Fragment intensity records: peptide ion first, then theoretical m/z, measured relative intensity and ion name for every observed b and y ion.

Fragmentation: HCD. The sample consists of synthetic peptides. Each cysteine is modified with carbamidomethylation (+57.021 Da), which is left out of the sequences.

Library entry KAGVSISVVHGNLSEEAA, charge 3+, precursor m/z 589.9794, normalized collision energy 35
Ion at 161.09, int. 69 <y(2)>;
Ion at 200.14, int. 13 <b(2)>;
Ion at 257.16, int. 4 <b(3)>;
Ion at 290.13, int. 3 <y(3)>;
Ion at 356.23, int. 14 <b(4)>;
Ion at 443.26, int. 9 <b(5)>;
Ion at 489.79, int. 12 <b(10)++>;
Ion at 518.30, int. 10 <b(11)++>;
Ion at 556.35, int. 10 <b(6)>;
Ion at 563.28, int. 7 <y(11)++>;
Ion at 575.32, int. 100 <b(12)++>;
Ion at 631.86, int. 60 <b(13)++>;
Ion at 643.38, int. 5 <b(7)>;
Ion at 675.38, int. 36 <b(14)++>;
Ion at 739.90, int. 68 <b(15)++>;
Ion at 742.45, int. 9 <b(8)>;
Ion at 804.42, int. 57 <b(16)++>;
Ion at 839.94, int. 5 <b(17)++>;
Ion at 841.51, int. 18 <b(9)>;
Ion at 978.57, int. 10 <b(10)>

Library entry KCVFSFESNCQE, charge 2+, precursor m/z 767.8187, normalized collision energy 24
Ion at 148.06, int. 16 <y(1)>;
Ion at 276.12, int. 71 <y(2)>;
Ion at 289.13, int. 16 <b(2)>;
Ion at 388.20, int. 67 <b(3)>;
Ion at 436.15, int. 64 <y(3)>;
Ion at 449.71, int. 5 <b(7)++>;
Ion at 493.23, int. 4 <b(8)++>;
Ion at 535.27, int. 92 <b(4)>;
Ion at 550.19, int. 15 <y(4)>;
Ion at 622.30, int. 49 <b(5)>;
Ion at 630.26, int. 59 <b(10)++>;
Ion at 637.22, int. 40 <y(5)>;
Ion at 694.29, int. 28 <b(11)++>;
Ion at 766.27, int. 34 <y(6)>;
Ion at 769.37, int. 72 <b(6)>;
Ion at 898.41, int. 100 <b(7)>;
Ion at 913.34, int. 21 <y(7)>;
Ion at 985.44, int. 33 <b(8)>;
Ion at 1000.37, int. 24 <y(8)>;
Ion at 1099.49, int. 53 <b(9)>;
Ion at 1147.44, int. 15 <y(9)>;
Ion at 1246.50, int. 2 <y(10)>;
Ion at 1259.52, int. 39 <b(10)>;
Ion at 1387.58, int. 3 <b(11)>

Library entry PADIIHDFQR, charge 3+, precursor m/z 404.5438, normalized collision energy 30
Ion at 169.10, int. 18 <b(2)>;
Ion at 175.12, int. 22 <y(1)>;
Ion at 284.12, int. 38 <b(3)>;
Ion at 351.67, int. 89 <y(5)++>;
Ion at 381.69, int. 6 <b(7)++>;
Ion at 397.21, int. 40 <b(4)>;
Ion at 408.21, int. 33 <y(6)++>;
Ion at 450.25, int. 44 <y(3)>;
Ion at 464.75, int. 17 <y(7)++>;
Ion at 510.29, int. 8 <b(5)>;
Ion at 522.27, int. 28 <y(8)++>;
Ion at 557.79, int. 56 <y(9)++>;
Ion at 565.27, int. 96 <y(4)>;
Ion at 702.33, int. 100 <y(5)>;
Ion at 815.42, int. 34 <y(6)>

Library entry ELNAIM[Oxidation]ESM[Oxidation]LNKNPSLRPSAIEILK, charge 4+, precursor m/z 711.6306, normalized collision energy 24
Ion at 147.11, int. 5 <y(1)>;
Ion at 243.13, int. 18 <b(2)>;
Ion at 260.20, int. 3 <y(2)>;
Ion at 357.18, int. 8 <b(3)>;
Ion at 373.28, int. 2 <y(3)>;
Ion at 428.21, int. 7 <b(4)>;
Ion at 541.30, int. 2 <b(5)>;
Ion at 560.66, int. 2 <y(15)+++>;
Ion at 598.36, int. 2 <y(16)+++>;
Ion at 647.37, int. 2 <y(17)+++>;
Ion at 662.40, int. 11 <y(12)++>;
Ion at 676.38, int. 12 <y(18)+++>;
Ion at 688.33, int. 4 <b(6)>;
Ion at 719.40, int. 25 <y(19)+++>;
Ion at 768.41, int. 100 <y(20)+++>;
Ion at 806.10, int. 70 <y(21)+++>;
Ion at 824.41, int. 2 <b(22)+++>;
Ion at 829.78, int. 32 <y(22)+++>;
Ion at 862.11, int. 4 <b(23)+++>;
Ion at 867.80, int. 56 <y(23)+++>;
Ion at 1079.54, int. 2 <b(19)++>

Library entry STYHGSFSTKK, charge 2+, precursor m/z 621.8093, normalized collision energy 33
Ion at 147.11, int. 100 <y(1)>;
Ion at 189.09, int. 13 <b(2)>;
Ion at 275.21, int. 22 <y(2)>;
Ion at 376.26, int. 10 <y(3)>;
Ion at 446.24, int. 61 <y(8)++>;
Ion at 463.29, int. 10 <y(4)>;
Ion at 527.77, int. 31 <y(9)++>;
Ion at 546.23, int. 12 <b(5)>;
Ion at 578.29, int. 12 <y(10)++>;
Ion at 610.36, int. 10 <y(5)>;
Ion at 633.26, int. 16 <b(6)>;
Ion at 754.41, int. 91 <y(7)>;
Ion at 780.33, int. 15 <b(7)>;
Ion at 867.36, int. 10 <b(8)>;
Ion at 891.47, int. 53 <y(8)>;
Ion at 968.41, int. 6 <b(9)>;
Ion at 1054.53, int. 18 <y(9)>;
Ion at 1096.51, int. 14 <b(10)>

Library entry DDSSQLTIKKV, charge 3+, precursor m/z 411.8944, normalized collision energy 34
Ion at 118.09, int. 97 <y(1)>;
Ion at 231.06, int. 86 <b(2)>;
Ion at 244.18, int. 3 <y(4)++>;
Ion at 246.18, int. 100 <y(2)>;
Ion at 294.71, int. 19 <y(5)++>;
Ion at 318.09, int. 5 <b(3)>;
Ion at 351.25, int. 15 <y(6)++>;
Ion at 374.28, int. 77 <y(3)>;
Ion at 415.28, int. 17 <y(7)++>;
Ion at 458.79, int. 49 <y(8)++>;
Ion at 487.36, int. 26 <y(4)>;
Ion at 502.31, int. 42 <y(9)++>;
Ion at 559.82, int. 16 <y(10)++>;
Ion at 588.41, int. 57 <y(5)>;
Ion at 701.49, int. 42 <y(6)>;
Ion at 829.55, int. 9 <y(7)>

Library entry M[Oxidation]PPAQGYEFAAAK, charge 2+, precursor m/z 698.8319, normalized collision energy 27
Ion at 147.11, int. 17 <y(1)>;
Ion at 218.15, int. 18 <y(2)>;
Ion at 245.10, int. 23 <b(2)>;
Ion at 289.19, int. 12 <y(3)>;
Ion at 342.15, int. 3 <b(3)>;
Ion at 360.22, int. 10 <y(4)>;
Ion at 413.19, int. 12 <b(4)>;
Ion at 492.74, int. 3 <y(9)++>;
Ion at 507.29, int. 11 <y(5)>;
Ion at 541.24, int. 11 <b(5)>;
Ion at 576.79, int. 97 <y(11)++>;
Ion at 625.31, int. 64 <y(12)++>;
Ion at 636.34, int. 4 <y(6)>;
Ion at 799.40, int. 5 <y(7)>;
Ion at 856.42, int. 51 <y(8)>;
Ion at 890.37, int. 9 <b(8)>;
Ion at 984.48, int. 28 <y(9)>;
Ion at 1055.52, int. 27 <y(10)>;
Ion at 1152.57, int. 100 <y(11)>;
Ion at 1249.62, int. 11 <y(12)>

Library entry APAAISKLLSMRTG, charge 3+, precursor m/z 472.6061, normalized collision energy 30
Ion at 169.10, int. 53 <b(2)>;
Ion at 240.13, int. 38 <b(3)>;
Ion at 311.17, int. 10 <b(4)>;
Ion at 333.19, int. 7 <y(3)>;
Ion at 453.27, int. 10 <y(8)++>;
Ion at 464.23, int. 20 <y(4)>;
Ion at 496.78, int. 31 <y(9)++>;
Ion at 551.26, int. 90 <y(5)>;
Ion at 553.32, int. 17 <y(10)++>;
Ion at 588.84, int. 55 <y(11)++>;
Ion at 624.36, int. 100 <y(12)++>;
Ion at 664.34, int. 81 <y(6)>;
Ion at 672.89, int. 31 <y(13)++>;
Ion at 777.43, int. 46 <y(7)>;
Ion at 905.52, int. 10 <y(8)>;
Ion at 992.56, int. 20 <y(9)>

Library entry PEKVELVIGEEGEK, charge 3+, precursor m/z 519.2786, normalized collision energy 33
Ion at 147.11, int. 78 <y(1)>;
Ion at 227.10, int. 25 <b(2)>;
Ion at 276.16, int. 7 <y(2)>;
Ion at 333.18, int. 25 <y(3)>;
Ion at 348.70, int. 22 <b(6)++>;
Ion at 355.20, int. 15 <b(3)>;
Ion at 381.19, int. 13 <y(7)++>;
Ion at 398.23, int. 9 <b(7)++>;
Ion at 454.27, int. 6 <b(4)>;
Ion at 454.78, int. 5 <b(8)++>;
Ion at 462.22, int. 26 <y(4)>;
Ion at 487.26, int. 8 <y(9)++>;
Ion at 551.78, int. 7 <y(10)++>;
Ion at 583.31, int. 16 <b(5)>;
Ion at 591.26, int. 13 <y(5)>;
Ion at 648.28, int. 100 <y(6)>;
Ion at 665.37, int. 11 <y(12)++>;
Ion at 696.39, int. 28 <b(6)>;
Ion at 729.89, int. 19 <y(13)++>;
Ion at 761.37, int. 67 <y(7)>;
Ion at 795.46, int. 23 <b(7)>;
Ion at 860.44, int. 8 <y(8)>